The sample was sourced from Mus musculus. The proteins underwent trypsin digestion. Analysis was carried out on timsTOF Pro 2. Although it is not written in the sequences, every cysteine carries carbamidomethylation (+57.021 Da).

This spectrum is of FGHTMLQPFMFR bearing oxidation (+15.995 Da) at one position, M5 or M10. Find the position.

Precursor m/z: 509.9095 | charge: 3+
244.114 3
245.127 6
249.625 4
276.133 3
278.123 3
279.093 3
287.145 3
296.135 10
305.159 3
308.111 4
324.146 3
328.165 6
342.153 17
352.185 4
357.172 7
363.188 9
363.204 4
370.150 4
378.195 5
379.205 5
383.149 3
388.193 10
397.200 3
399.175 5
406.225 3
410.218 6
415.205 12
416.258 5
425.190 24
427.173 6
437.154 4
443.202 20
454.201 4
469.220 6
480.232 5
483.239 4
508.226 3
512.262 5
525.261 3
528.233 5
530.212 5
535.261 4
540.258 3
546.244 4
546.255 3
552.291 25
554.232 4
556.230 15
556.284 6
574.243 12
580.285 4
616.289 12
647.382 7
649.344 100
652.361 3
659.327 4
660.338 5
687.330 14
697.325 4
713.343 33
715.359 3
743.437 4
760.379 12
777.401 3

The modification lies on M10, hence FGHTMLQPFM[+15.9949]FR. Ion evidence (y4+ at 616.289, b6+ at 687.330 and y5+ at 713.343) fits M10, not M5.

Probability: 0.99
Peak labels:
mz,ion
469.220,y3+
616.289,y4+
713.343,y5+
357.172,y5++
342.153,b3+
443.202,b4+
574.243,b5+
687.330,b6+
305.159,y2-NH3+
552.291,y4-CH4SO+
649.344,y5-CH4SO+
777.401,y6-CH4SO+
324.146,b3-H2O+
425.190,b4-H2O+
556.230,b5-H2O+
415.205,a4+
546.244,a5+
659.327,a6+
278.123,int. GHT-H2O
296.135,int. GHT
427.173,int. GHTM
483.239,int. HTML